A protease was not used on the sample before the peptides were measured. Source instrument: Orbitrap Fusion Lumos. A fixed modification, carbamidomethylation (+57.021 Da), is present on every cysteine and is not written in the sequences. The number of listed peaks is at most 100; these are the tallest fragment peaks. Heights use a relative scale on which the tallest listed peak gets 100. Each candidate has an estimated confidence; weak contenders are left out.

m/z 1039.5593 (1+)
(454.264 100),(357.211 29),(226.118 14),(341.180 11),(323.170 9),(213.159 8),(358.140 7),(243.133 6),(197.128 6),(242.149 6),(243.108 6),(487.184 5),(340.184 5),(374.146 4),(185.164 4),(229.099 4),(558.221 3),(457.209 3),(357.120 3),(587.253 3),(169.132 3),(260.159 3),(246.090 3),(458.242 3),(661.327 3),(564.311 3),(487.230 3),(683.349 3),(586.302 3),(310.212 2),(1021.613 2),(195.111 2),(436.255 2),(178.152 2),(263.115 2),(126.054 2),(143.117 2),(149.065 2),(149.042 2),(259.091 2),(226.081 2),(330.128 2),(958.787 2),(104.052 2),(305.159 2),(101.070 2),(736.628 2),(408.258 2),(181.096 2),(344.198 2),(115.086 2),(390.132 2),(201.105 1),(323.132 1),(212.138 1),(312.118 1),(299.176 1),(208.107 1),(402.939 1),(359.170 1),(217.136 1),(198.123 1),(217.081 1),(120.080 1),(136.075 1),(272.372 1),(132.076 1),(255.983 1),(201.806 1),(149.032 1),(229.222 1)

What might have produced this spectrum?
* VLMNQPPQI | 99%

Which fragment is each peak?
260.159 y2 +QI, 357.211 y3 +P, 454.264 y4 +P, 213.159 b2 +VL, 344.198 b3 +M, 458.242 b4 +N, 586.302 b5 +Q, 683.349 b6 +P, 242.149 y2-18, 436.255 y4-18, 185.164 a2, 195.111 int PP, 198.123 int QP-28, 226.118 int QP, 243.108 int NQ, 246.090 int MN, 323.170 int QPP, 359.170 int LMN, 374.146 int MNQ, 487.230 int LMNQ, 101.070 Q immonium, 104.052 M immonium

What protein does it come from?
Eukaryotic translation initiation factor 4 gamma 1 (EIF4G1, Q04637, Homo sapiens), residues 163 to 171.

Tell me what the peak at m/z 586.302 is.
At m/z 586.302: b5, corresponding to the first 5 residues (VLMNQ), charge 1+.

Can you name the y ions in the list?
y2, y3 and y4.